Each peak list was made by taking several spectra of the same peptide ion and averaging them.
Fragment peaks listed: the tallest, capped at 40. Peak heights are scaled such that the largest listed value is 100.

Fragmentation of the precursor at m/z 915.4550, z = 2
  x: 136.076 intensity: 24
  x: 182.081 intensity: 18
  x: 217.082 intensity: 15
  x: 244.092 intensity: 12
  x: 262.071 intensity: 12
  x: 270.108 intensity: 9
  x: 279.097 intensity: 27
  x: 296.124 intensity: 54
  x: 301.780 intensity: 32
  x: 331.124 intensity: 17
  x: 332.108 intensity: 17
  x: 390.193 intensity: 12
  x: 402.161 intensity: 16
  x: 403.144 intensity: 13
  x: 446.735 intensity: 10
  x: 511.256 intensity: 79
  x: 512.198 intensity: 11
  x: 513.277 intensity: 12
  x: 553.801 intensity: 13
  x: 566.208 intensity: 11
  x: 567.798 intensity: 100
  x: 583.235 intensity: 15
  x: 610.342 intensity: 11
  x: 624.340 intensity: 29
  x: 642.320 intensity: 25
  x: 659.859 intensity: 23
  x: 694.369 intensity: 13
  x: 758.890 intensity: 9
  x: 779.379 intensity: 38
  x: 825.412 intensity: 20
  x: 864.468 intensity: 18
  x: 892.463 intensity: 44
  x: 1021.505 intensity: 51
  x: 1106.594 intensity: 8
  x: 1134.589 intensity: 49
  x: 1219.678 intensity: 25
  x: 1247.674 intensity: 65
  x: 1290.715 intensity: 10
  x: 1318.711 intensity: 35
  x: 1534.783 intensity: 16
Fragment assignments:
182.08 → y(1) +Y
296.12 → y(2) +N
512.20 → y(4) +SE
583.24 → y(5) +A
513.28 → b(4)
642.32 → b(5) +E
779.38 → b(6) +H
892.46 → b(7) +I
446.74 → b(7)^2
1021.51 → b(8) +E
511.26 → b(8)^2
1134.59 → b(9) +L
567.80 → b(9)^2
1247.67 → b(10) +I
624.34 → b(10)^2
1318.71 → b(11) +A
659.86 → b(11)^2
1534.78 → b(13) +SE
279.10 → y(2)-NH3
566.21 → y(5)-NH3
694.37 → b(12)-H2O^2
758.89 → b(13)-H2O^2
864.47 → a(7)
1106.59 → a(9)
1219.68 → a(10)
1290.72 → a(11)
217.08 → internal SE
244.09 → internal EN
331.12 → internal SEN
402.16 → internal ASEN
136.08 → imm(Y)
Top candidate: VRQEEHIELIASENY
Assignment confidence: firm
Other candidates: none
Chemical formula: C79H124N22O28
Explained intensity: 86%
Protein match: Serine hydroxymethyltransferase (glyA, P0A825)
Organism: Escherichia coli
Residues whose order the peaks leave open: V1-E4, S12-E13

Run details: Species sampled: Escherichia coli. Fragmentation = HCD.